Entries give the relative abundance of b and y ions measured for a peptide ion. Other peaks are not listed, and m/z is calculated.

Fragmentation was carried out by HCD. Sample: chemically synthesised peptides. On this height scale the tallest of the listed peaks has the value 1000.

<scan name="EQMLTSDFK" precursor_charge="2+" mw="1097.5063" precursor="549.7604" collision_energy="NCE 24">
<Mz>147.113 258.108 294.181 389.149 409.208 421.210 496.240 502.233 597.288 710.372 841.412</Mz>
<ab>30 180 170 60 60 90 360 20 1000 480 640</ab>
<annotation>"y1" "b2" "y2" "b3" "y3" "y7++" "y4" "b4" "y5" "y6" "y7"</annotation>
</scan>

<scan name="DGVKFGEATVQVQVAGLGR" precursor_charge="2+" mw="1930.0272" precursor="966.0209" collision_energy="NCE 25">
<Mz>175.119 232.140 272.124 345.224 400.219 402.246 473.283 547.287 572.352 604.309 700.410 733.352 766.415 799.478 804.389 830.462 879.997 905.436 908.507 927.537 1004.505 1026.605 1127.653 1132.563 1198.690 1231.632 1327.733 1359.690 1384.754 1458.759 1529.796 1531.823 1659.918 1699.901</Mz>
<ab>40 100 140 40 180 210 280 420 150 130 280 220 30 220 160 760 60 80 880 490 200 290 470 100 510 100 170 40 1000 70 70 890 40 30</ab>
<annotation>"y1" "y2" "b3" "y3" "b4" "y4" "y5" "b5" "y6" "b6" "y7" "b7" "y15++" "y8" "b8" "y16++" "y17++" "b9" "y18++" "y9" "b10" "y10" "y11" "b11" "y12" "b12" "y13" "b13" "y14" "b14" "b15" "y15" "y16" "b17"</annotation>
</scan>

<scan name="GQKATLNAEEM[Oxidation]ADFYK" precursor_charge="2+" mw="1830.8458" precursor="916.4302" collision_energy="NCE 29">
<Mz>147.113 186.087 310.176 314.182 385.219 457.245 486.267 572.271 599.351 643.309 688.312 713.394 784.431 790.344 823.890 913.474 919.387 1042.516 1048.429 1119.466 1233.509 1260.589 1346.593 1375.616 1447.641 1518.678 1522.684 1646.773 1685.748</Mz>
<ab>240 380 420 220 1000 540 320 260 480 240 50 200 130 170 780 110 260 90 280 430 710 50 490 190 770 700 80 80 50</ab>
<annotation>"y1" "b2" "y2" "b3" "b4" "y3" "b5" "y4" "b6" "y5" "b13++" "b7" "b8" "y6" "y14++" "b9" "y7" "b10" "y8" "y9" "y10" "b12" "y11" "b13" "y12" "y13" "b14" "y14" "b15"</annotation>
</scan>

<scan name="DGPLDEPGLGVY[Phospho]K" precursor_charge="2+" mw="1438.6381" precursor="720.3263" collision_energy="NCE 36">
<Mz>147.113 270.108 383.193 390.142 489.211 546.232 627.262 634.302 659.316 716.338 813.391 942.433 1057.460 1170.544</Mz>
<ab>110 390 40 630 130 470 20 40 100 200 1000 70 240 80</ab>
<annotation>"y1" "b3" "b4" "y2" "y3" "y4" "b6" "y11++" "y5" "y6" "y7" "y8" "y9" "y10"</annotation>
</scan>

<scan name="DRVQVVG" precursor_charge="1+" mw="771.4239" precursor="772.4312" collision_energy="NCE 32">
<Mz>272.135 371.204 499.262 598.331 657.404 697.399</Mz>
<ab>180 130 130 150 1000 270</ab>
<annotation>"b2" "b3" "b4" "b5" "y6" "b6"</annotation>
</scan>

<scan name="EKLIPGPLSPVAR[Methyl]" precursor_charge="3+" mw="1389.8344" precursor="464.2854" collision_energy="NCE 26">
<Mz>189.135 228.650 258.145 260.172 272.166 319.697 359.240 368.224 371.229 377.235 405.745 424.766 454.272 456.293 468.282 484.313 510.814 543.325 638.387 656.409 735.440 753.462 810.483 848.524 907.536 935.556</Mz>
<ab>40 410 60 50 150 10 110 160 80 170 10 10 230 1000 30 160 10 880 520 200 40 40 50 60 10 40</ab>
<annotation>"y1" "y4++" "b2" "y2" "y5++" "b6++" "y3" "b7++" "b3" "y7++" "y8++" "b8++" "y9++" "y4" "b9++" "b4" "y10++" "y5" "b6" "y6" "b7" "y7" "y8" "b8" "y9" "b9"</annotation>
</scan>

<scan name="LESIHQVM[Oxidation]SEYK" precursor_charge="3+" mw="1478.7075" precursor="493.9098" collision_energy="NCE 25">
<Mz>147.113 243.134 290.658 310.176 330.166 354.687 439.219 519.240 526.251 575.782 580.309 619.298 673.286 683.819 708.367 772.355 900.413 1037.472</Mz>
<ab>60 410 10 190 20 20 10 310 60 50 10 1000 70 550 20 70 70 20</ab>
<annotation>"y1" "b2" "b5++" "y2" "b3" "b6++" "y3" "y8++" "y4" "y9++" "b5" "y10++" "y5" "y11++" "b6" "y6" "y7" "y8"</annotation>
</scan>

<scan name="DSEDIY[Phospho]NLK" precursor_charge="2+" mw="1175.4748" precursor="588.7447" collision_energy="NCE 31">
<Mz>147.113 203.066 260.197 332.109 365.680 374.240 423.194 447.136 531.231 560.220 617.269 730.354 845.380 974.423 1061.455</Mz>
<ab>190 320 100 100 140 200 30 220 10 10 960 510 1000 240 10</ab>
<annotation>"y1" "b2" "y2" "b3" "y5++" "y3" "y6++" "b4" "y8++" "b5" "y4" "y5" "y6" "y7" "y8"</annotation>
</scan>

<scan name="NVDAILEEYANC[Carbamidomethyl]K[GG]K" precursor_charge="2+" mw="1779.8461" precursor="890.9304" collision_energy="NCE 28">
<Mz>147.113 214.119 329.146 389.251 400.183 513.267 549.281 626.351 634.801 663.324 726.861 734.361 755.393 784.375 833.909 884.436 897.425 1026.467 1047.499 1118.536 1155.510 1268.594 1381.678 1392.610 1452.715 1567.742</Mz>
<ab>20 270 340 140 870 460 150 150 70 330 30 320 90 90 130 120 400 440 60 40 740 1000 260 40 90 160</ab>
<annotation>"y1" "b2" "b3" "y2" "b4" "b5" "y3" "b6" "y9++" "y4" "y11++" "y5" "b7" "y12++" "y13++" "b8" "y6" "y7" "b9" "b10" "y8" "y9" "y10" "b12" "y11" "y12"</annotation>
</scan>

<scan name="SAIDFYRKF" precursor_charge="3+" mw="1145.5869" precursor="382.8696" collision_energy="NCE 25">
<Mz>159.076 166.086 294.181 307.176 380.711 438.224 450.282 494.766 530.285 613.346 760.414 875.441</Mz>
<ab>260 50 20 30 380 590 50 1000 330 200 280 460</ab>
<annotation>"b2" "y1" "y2" "y4++" "y5++" "y6++" "y3" "y7++" "y8++" "y4" "y5" "y6"</annotation>
</scan>

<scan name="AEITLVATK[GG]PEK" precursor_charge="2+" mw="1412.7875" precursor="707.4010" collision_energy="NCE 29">
<Mz>147.113 201.087 314.171 373.208 415.219 443.753 500.295 528.303 550.819 607.361 615.346 627.371 698.408 716.394 787.431 886.499 999.583 1041.594 1100.631 1213.715</Mz>
<ab>50 480 200 510 380 20 80 120 30 40 180 110 70 340 940 1000 400 20 500 70</ab>
<annotation>"y1" "b2" "b3" "y3" "b4" "y7++" "y8++" "b5" "y9++" "y10++" "y4" "b6" "b7" "y5" "y6" "y7" "y8" "b9" "y9" "y10"</annotation>
</scan>